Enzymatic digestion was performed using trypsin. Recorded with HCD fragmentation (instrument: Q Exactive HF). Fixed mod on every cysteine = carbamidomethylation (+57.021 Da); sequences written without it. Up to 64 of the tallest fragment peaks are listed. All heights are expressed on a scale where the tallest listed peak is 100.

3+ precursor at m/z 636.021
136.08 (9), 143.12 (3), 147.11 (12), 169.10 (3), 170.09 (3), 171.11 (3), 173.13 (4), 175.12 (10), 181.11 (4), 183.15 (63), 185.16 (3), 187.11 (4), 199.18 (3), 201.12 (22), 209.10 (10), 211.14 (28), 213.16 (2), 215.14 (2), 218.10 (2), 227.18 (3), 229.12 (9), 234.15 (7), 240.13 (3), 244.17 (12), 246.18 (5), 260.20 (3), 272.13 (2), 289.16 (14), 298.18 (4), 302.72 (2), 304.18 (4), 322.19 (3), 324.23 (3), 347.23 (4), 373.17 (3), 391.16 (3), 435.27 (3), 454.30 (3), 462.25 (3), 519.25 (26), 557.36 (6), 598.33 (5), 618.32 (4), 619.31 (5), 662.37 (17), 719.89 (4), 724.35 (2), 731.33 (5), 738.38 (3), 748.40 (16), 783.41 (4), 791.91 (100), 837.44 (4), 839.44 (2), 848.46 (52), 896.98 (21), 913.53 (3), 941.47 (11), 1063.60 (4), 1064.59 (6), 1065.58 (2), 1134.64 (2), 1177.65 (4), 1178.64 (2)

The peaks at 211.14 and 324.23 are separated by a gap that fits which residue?
Spacing 113.09 -> leucine or isoleucine (L/I), residue mass 113.08.

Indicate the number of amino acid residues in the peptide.
A total of 17 residues.

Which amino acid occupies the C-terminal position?
R, that is, arginine.

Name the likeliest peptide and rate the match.
LPISGDLLRPIPDTENR
Reliability: confident

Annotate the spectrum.
173.13 = int. IS-CO, 175.12 = y1, 183.15 = a2, 199.18 = int. LL-CO, 201.12 = int. IS, 211.14 = b2, 227.18 = int. LL, 229.12 = int. DL, 272.13 = y2-NH3, 289.16 = y2, 298.18 = int. PIS, 324.23 = b3, 519.25 = y4, 662.37 = y11^2, 719.89 = y12^2, 731.33 = y6, 748.40 = y13^2, 783.41 = y14-NH3^2, 791.91 = y14^2, 839.44 = y15-H2O^2, 848.46 = y15^2, 896.98 = y16^2, 941.47 = y8

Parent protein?
Ubiquitin carboxyl-terminal hydrolase (usp-5, P91502, Caenorhabditis elegans), residues 472 to 488.

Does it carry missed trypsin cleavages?
None were missed.

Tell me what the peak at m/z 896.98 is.
Identity of m/z 896.98: y16^2 - the last 16 residues (PISGDLLRPIPDTENR), charge 2+.